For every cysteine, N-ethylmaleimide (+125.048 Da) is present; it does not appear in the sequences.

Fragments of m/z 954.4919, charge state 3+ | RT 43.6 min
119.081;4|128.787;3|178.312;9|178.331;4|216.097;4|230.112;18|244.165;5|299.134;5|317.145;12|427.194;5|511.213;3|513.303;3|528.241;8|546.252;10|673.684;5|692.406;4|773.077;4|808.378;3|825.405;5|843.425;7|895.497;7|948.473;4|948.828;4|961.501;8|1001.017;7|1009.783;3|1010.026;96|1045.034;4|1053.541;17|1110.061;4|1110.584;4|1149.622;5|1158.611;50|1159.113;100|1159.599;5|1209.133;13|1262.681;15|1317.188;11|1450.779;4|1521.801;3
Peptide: TQSQTPLSPPTTTASTPAQAPREPATPK, near certain
Chemical formula: C122H201N35O44 | Calculated mass: 2860.4567 Da | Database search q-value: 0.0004 | Source protein: Ubiquitin carboxyl-terminal hydrolase (FGENESH: predicted gene_4.117, A0A0K3CD58) | Protein positions: 389-416
Identified fragments: 216.097: int QS; 230.112: b2; 244.165: y2; 299.134: b3-H2O; 317.145: b3; 427.194: b4-H2O; 513.303: y5; 528.241: b5-H2O; 546.252: b5; 825.405: b8-H2O; 843.425: b8; 895.497: y8; 961.501: y19++; 1001.017: y20-H2O++; 1010.026: y20++; 1045.034: y21-NH3++; 1053.541: y21++; 1158.611: y23++; 1159.113: y23++ iso1; 1209.133: y24++; 1262.681: y12; 1521.801: y15

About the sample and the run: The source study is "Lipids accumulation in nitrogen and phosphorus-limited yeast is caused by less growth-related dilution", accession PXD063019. Species in the dataset: Yarrowia lipolytica and Rhodotorula toruloides. Sample details: strain: IFO0880; material: cells; method: label-free data-dependent acquisition, Orbitrap Fusion Lumos. Protein cleavage by trypsin. The experiment used HCD for fragmentation.